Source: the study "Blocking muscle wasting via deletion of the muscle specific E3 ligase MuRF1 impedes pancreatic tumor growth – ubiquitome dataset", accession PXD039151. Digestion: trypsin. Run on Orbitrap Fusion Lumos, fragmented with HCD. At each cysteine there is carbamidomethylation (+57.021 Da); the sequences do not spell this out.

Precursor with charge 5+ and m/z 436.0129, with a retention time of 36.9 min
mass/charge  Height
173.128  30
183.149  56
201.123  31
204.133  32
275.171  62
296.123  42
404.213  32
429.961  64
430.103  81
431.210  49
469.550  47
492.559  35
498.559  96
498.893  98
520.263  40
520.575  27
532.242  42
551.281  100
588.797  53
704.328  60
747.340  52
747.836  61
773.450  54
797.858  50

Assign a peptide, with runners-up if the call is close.
1. NEKPLTSDDHCSLKFEAGK | secure

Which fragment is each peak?
173.13: internal SL-CO | 201.12: internal SL | 204.13: y2 | 275.17: y3 | 404.21: y4 | 431.21: y11+++ | 469.55: y12+++ | 498.56: y13+++ | 498.89: y13+++ isotope | 520.26: y9++ | 532.24: y14+++ | 551.28: y5 | 588.80: y10++ | 747.34: y13++ | 747.84: y13++ isotope | 797.86: y14++

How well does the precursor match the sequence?
m/z calculated: 436.0126. Resulting error: +0.7 ppm.

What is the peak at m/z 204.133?
Ion: y2. m/z: 204.133. Corresponds to the last 2 residues (GK), charge 1+.

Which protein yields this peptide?
Myomesin-1 (Myom1, Q62234), residues 1591 to 1609.